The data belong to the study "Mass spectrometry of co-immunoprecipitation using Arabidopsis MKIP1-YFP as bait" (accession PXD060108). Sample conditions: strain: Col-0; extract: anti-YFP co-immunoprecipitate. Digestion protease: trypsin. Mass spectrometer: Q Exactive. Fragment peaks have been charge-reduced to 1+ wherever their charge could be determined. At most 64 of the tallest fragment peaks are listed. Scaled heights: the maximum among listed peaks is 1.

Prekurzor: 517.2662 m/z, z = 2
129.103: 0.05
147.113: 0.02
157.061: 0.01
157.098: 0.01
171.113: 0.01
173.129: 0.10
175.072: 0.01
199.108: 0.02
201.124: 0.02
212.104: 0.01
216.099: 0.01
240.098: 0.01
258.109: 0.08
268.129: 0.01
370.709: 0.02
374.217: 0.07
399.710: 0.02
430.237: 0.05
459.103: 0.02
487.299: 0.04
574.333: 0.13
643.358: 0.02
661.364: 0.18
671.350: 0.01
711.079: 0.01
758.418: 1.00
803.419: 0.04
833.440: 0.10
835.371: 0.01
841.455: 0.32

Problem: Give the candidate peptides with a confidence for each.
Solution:
- SSTPSSLAQR	99%

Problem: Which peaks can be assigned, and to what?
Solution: 157.061 (b2-H2O) | 171.113 (int TP-CO) | 173.129 (int SL-CO) | 175.072 (b2) | 199.108 (int TP) | 201.124 (int SL) | 258.109 (b3-H2O) | 370.709 (y7-H2O++) | 374.217 (y3) | 430.237 (y8++) | 487.299 (y4) | 574.333 (y5) | 643.358 (y6-H2O) | 661.364 (y6) | 758.418 (y7) | 841.455 (y8-H2O)